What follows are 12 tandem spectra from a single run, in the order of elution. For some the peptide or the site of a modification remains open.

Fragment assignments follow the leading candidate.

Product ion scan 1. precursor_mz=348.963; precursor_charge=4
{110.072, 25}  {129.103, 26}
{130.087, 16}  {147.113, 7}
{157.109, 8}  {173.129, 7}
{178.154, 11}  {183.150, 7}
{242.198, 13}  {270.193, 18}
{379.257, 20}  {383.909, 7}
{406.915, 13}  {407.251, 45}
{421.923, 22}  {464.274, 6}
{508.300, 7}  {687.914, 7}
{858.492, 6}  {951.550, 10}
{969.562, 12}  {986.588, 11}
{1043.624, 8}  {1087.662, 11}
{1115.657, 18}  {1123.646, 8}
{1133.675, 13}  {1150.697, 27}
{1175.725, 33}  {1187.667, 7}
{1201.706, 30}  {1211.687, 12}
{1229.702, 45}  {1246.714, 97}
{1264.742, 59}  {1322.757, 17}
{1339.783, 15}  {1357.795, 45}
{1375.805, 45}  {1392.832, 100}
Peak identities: y1 +K (147.113) | y9 (986.588) | y10 +H (1123.646) | b2 +RI (270.193) | b3 +H (407.251) | b4 +T (508.300) | y1-H2O (129.103) | y1-NH3 (130.087) | y9-NH3 (969.562) | b10-NH3 (1115.657) | b11-NH3 (1229.702) | a2 (242.198) | a3 (379.257) | precursor (1392.832) | H immonium (110.072)
Suggested sequence: RIHTVRVRGGNK
Probability: 90%
Also possible: none close
Intensity explained: 42%
Backbone bonds with an ion: 4 of 11
Order taken from the database: R1-I2, V5-N11

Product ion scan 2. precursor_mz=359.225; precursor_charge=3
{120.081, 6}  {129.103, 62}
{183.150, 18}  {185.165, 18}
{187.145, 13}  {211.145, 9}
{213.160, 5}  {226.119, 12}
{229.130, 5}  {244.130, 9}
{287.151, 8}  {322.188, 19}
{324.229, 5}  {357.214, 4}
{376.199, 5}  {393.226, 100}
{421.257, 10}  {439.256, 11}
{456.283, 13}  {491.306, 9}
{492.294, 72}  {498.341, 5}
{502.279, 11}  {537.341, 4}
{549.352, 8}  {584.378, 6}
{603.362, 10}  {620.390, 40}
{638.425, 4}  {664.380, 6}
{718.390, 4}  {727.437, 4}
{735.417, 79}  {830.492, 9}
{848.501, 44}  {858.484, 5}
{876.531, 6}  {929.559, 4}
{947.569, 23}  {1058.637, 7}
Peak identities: y3 +FRA (393.226) | y4 +V (492.294) | y5 +K (620.390) | y6 +D (735.417) | y7 +L (848.501) | y8 +V (947.569) | b4 (456.283) | b5 +K (584.378) | y2-NH3 (229.130) | y3-NH3 (376.199) | y5-NH3 (603.362) | y6-NH3 (718.390) | y7-H2O (830.492) | y8-H2O (929.559) | b2-NH3 (211.145) | b3-NH3 (324.229) | b4-NH3 (439.256) | internal VL-CO (185.165) | internal VL (213.160) | internal DK (244.130) | internal LDK (357.214) | F immonium (120.081)
Suggested sequence: KVLDKVFRA
Probability: 99%
Also possible: none close
Intensity explained: 69%
Backbone bonds with an ion: 6 of 8
Order taken from the database: F7-A9

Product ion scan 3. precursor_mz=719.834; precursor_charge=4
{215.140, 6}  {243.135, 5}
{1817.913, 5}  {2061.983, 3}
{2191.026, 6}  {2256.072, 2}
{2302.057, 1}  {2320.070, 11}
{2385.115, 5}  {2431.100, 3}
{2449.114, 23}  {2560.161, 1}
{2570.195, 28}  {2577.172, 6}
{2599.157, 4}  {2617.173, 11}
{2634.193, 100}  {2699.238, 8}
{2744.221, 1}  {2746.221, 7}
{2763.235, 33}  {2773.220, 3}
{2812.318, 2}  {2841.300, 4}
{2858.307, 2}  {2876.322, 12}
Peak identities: y15 (1817.913) | y17 +ED (2061.983) | y18 +E (2191.026) | y19 +E (2320.070) | y20 +E (2449.114) | y21 +Q (2577.172) | y22 +G (2634.193) | y23 +E (2763.235) | b2 +LE (243.135) | y19-CH4SO (2256.072) | y19-H2O (2302.057) | y20-CH4SO (2385.115) | y20-H2O (2431.100) | y21-NH3 (2560.161) | y22-CH4SO (2570.195) | y22-NH3 (2617.173) | y23-CH4SO (2699.238) | y23-NH3 (2746.221) | a2 (215.140) | precursor (2876.322)
Suggested sequence: LEGQEEEEDNRDSSM[+15.9949]KLSFRARAY
Probability: 90%
Also possible: none close
Intensity explained: 95%
Backbone bonds with an ion: 8 of 23
Order taken from the database: E8-D9, N10-Y24

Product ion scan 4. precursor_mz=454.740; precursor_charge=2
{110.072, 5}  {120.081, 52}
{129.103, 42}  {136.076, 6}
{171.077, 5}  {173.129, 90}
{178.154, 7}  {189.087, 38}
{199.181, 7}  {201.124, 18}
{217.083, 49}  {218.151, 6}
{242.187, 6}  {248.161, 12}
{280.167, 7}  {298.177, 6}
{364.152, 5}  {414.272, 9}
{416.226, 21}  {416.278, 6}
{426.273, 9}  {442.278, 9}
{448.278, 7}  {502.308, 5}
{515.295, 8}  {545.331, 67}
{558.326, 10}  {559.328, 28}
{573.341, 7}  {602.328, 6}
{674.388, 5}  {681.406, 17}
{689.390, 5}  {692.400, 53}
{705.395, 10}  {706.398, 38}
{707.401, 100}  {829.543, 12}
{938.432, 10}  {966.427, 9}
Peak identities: y2 +KT (248.161) | y4 +SI (448.278) | y5 +P (545.331) | y6 +F (692.400) | b2 +SE (217.083) | b3 +F (364.152) | y6-H2O (674.388) | a2 (189.087) | internal PSI-H2O (280.167) | internal PSI (298.177) | internal PSIK (426.273) | F immonium (120.081)
Suggested sequence: SEFPSIKT
Probability: 85%
Also possible: none close
Intensity explained: 38%
Backbone bonds with an ion: 4 of 7
Order taken from the database: S1-E2, S5-I6, K7-T8

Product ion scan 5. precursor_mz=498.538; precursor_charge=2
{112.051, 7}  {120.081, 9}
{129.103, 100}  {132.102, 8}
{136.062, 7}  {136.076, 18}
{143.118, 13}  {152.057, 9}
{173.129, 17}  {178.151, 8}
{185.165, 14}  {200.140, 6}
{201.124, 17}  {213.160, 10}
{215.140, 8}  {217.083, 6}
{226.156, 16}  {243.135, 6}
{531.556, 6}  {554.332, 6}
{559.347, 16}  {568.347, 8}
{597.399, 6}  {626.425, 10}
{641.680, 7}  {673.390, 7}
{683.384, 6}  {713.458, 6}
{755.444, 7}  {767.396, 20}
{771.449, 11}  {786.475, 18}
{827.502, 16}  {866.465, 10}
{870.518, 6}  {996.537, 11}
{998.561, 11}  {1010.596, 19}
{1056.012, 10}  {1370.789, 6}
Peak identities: nothing assigned
Suggested sequence: no peptide assigned

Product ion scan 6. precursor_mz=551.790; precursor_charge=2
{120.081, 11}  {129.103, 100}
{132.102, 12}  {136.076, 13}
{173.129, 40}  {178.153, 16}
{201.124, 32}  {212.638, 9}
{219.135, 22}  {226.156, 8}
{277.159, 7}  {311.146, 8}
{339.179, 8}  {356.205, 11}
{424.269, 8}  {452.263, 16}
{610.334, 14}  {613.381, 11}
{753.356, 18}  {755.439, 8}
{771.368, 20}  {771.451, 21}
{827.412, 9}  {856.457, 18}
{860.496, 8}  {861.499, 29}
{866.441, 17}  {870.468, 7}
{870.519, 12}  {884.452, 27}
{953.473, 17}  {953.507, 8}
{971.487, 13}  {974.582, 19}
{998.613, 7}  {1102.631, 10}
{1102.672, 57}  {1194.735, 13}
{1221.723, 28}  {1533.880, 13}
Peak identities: nothing assigned
Suggested sequence: none found

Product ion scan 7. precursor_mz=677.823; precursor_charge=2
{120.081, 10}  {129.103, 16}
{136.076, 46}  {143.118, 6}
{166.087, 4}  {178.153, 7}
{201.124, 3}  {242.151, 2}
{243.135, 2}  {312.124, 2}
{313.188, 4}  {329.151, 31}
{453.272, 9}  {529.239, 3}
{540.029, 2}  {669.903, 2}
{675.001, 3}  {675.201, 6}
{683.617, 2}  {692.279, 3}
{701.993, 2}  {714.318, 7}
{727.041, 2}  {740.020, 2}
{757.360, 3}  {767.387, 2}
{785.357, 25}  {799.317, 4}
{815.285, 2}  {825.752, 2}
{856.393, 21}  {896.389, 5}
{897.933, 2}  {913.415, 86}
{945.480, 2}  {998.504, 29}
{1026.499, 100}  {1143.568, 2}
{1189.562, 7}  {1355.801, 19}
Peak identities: y1 +F (166.087) | y2 +Y (329.151) | b4 (529.239) | b6 +AN (714.318) | b7 +A (785.357) | b8 +A (856.393) | b9 +G (913.415) | b10 +L (1026.499) | b11 +Y (1189.562) | b9-NH3 (896.389) | a7 (757.360) | a10 (998.504) | internal AGL (242.151) | internal AAGL (313.188) | F immonium (120.081) | Y immonium (136.076)
Suggested sequence: REQDANAAGLYF
Probability: 98%
Also possible: none close
Intensity explained: 78%
Backbone bonds with an ion: 7 of 11
Order taken from the database: R1-D4, A5-N6

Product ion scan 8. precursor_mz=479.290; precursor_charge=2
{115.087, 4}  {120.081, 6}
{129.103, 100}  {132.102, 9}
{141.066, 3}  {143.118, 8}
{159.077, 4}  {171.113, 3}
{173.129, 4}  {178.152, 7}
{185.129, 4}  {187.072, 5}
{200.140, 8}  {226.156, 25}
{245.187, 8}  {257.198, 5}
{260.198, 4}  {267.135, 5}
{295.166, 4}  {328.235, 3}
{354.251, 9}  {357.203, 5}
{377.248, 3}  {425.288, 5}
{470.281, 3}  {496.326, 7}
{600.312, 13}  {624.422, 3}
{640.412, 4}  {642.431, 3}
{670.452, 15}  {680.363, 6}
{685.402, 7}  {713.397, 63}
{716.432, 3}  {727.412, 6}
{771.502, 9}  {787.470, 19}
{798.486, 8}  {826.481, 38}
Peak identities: y1 +L (132.102) | y2 +L (245.187) | b2 +GE (187.072) | b6 (600.312) | b7 +L (713.397) | b7 2+ (357.203) | b8 +L (826.481) | a2 (159.077) | a7 (685.402) | a8 (798.486) | precursor-H2O 2+ (470.281)
Suggested sequence: GETVRGLLL
Probability: 90%
Also possible: none close
Intensity explained: 37%
Backbone bonds with an ion: 4 of 8
Order taken from the database: G1-E2, T3-G6

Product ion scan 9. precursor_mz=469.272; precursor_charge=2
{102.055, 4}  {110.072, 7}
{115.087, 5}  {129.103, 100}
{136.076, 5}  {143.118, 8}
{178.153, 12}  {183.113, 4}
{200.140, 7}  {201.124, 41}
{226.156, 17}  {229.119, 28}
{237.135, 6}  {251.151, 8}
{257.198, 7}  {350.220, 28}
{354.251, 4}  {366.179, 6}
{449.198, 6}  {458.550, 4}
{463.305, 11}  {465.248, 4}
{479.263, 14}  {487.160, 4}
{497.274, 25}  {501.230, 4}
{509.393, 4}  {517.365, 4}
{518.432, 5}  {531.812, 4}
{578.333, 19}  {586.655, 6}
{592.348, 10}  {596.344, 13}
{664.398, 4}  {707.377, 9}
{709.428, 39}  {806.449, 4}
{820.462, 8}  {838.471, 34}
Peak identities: y4 (497.274) | y5 +V (596.344) | y6 +I (709.428) | y7 +E (838.471) | b2 +VE (229.119) | b5 +IVH (578.333) | b7 +ID (806.449) | y4-H2O (479.263) | y7-H2O (820.462) | a2 (201.124) | internal VH (237.135) | internal HI (251.151) | internal IVH (350.220) | internal HID (366.179) | internal IVHI (463.305) | internal VHID (465.248) | E immonium (102.055) | H immonium (110.072)
Suggested sequence: VEIVHIDI
Probability: 98%
Also possible: none close
Intensity explained: 56%
Backbone bonds with an ion: 6 of 7
Order taken from the database: I6-D7

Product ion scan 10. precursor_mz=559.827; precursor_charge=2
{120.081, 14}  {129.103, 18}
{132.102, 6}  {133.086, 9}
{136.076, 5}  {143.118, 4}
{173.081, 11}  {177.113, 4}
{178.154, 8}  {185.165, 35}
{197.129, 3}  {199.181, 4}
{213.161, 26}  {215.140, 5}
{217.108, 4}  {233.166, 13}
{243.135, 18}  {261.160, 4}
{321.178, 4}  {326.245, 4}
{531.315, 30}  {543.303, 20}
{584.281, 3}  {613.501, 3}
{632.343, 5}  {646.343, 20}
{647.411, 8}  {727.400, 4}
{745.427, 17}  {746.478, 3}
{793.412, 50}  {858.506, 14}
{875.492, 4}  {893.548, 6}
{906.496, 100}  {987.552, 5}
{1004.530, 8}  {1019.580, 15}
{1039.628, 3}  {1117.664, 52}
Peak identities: y3 +SSK (321.178) | y5 +PI (531.315) | y6 +D (646.343) | y7 +F (793.412) | y8 +L (906.496) | y9 +L (1019.580) | b2 +VL (213.161) | b3 +L (326.245) | y1-H2O (129.103) | a2 (185.165) | internal LF-CO (233.166) | internal LF (261.160) | F immonium (120.081)
Suggested sequence: VLLFDPISSK
Probability: 98%
Also possible: none close
Intensity explained: 58%
Backbone bonds with an ion: 6 of 9
Order taken from the database: P6-I7, S8-K10

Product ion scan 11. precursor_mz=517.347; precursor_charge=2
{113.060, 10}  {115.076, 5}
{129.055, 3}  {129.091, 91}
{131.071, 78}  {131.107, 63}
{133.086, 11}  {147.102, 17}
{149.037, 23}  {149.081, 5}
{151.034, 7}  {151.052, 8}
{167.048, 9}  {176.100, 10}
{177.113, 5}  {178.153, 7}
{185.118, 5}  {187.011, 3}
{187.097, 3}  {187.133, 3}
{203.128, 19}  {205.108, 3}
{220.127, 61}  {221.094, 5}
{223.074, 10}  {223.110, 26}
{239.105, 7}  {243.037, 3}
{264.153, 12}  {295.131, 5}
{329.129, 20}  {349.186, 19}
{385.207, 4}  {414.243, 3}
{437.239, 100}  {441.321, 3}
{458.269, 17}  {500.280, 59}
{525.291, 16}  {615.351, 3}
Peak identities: nothing assigned
Suggested sequence: unknown

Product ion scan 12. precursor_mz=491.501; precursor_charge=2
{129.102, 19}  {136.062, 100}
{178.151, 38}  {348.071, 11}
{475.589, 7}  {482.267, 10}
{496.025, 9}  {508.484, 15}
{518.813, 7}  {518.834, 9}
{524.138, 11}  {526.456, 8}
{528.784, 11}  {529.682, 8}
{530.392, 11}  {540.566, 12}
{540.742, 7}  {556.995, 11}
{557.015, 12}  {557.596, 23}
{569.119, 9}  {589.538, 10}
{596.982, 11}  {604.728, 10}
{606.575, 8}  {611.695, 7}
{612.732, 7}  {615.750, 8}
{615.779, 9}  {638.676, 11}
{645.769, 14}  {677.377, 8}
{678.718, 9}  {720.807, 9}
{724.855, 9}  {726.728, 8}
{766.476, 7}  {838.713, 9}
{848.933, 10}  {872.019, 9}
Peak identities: nothing assigned
Suggested sequence: unknown

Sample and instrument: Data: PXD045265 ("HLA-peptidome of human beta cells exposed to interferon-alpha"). This one is from Homo sapiens. HLA-I immunoprecipitation with W6/32 antibody, peptides eluted in 10% acetic acid, fractionated by RP-HPLC (odd/even pools), analysed on Ultimate 3000 RSLCnano with Fusion Lumos, C18 column, DDA, label-free. Experimental condition: strain: ECN90 beta-cell line; material: pancreatic beta cells; treatment: interferon-alpha; fraction: odd HPLC fractions pool. Digestion enzyme: none used.